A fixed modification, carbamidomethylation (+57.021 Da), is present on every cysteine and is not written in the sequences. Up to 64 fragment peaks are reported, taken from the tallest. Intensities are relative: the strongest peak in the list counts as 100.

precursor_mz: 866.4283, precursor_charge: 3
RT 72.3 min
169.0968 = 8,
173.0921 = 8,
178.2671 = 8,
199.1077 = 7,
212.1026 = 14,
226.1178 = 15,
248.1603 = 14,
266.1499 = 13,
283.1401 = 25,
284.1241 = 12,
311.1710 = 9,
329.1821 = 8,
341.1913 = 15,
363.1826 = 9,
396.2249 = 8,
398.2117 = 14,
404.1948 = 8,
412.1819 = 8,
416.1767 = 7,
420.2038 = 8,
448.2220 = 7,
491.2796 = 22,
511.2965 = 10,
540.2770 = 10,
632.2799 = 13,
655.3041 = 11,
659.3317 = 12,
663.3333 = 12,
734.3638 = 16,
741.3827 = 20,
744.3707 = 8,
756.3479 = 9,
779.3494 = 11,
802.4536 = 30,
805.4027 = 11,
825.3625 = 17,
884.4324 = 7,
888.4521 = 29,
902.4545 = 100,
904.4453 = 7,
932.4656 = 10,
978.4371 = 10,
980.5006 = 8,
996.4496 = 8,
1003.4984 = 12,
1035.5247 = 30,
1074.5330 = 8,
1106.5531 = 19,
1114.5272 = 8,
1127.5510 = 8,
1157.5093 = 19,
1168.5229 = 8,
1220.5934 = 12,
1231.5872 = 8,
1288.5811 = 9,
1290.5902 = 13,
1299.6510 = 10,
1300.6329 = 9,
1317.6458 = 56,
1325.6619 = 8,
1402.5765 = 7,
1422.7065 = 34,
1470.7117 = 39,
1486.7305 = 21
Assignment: ASLGPQLGAQGM(ox)PPAMATPAAGDKDTK
Assignment confidence: tentative, 55%
Alternative assignments: ASIGPQLGAQGM(ox)PPAMATPAAGDKDTK - speculative, 30%; something else - speculative, 15%
The sequence fits with Ile and with Leu.
Identified fragments (first sequence): y3-H2O²⁺ at 173.0921; y2 at 248.1603; int. PPA at 266.1499; int. GPQ at 283.1401; b4-H2O at 311.1710; b4 at 329.1821; y3 at 363.1826; int. LGPQ at 396.2249; int. PAAGD at 412.1819; int. GDKD at 416.1767; y4 at 491.2796; int. PAAGDK at 540.2770; y6 at 663.3333; y7 at 734.3638; y8 at 805.4027; y9-H2O at 884.4324; y9 at 902.4545; b11 at 980.5006; y10 at 1003.4984; y11 at 1074.5330; b12 at 1127.5510; y15 at 1470.7117

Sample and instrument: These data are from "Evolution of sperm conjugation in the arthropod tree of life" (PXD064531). Sample conditions: organism: Cuerna striata; material: spermatostyles (pooled from several males); extract: SDS-PAGE gel slice, in-gel tryptic digest; fraction: gel slice 4. The digestion used trypsin. The instrument used was Orbitrap Fusion Lumos.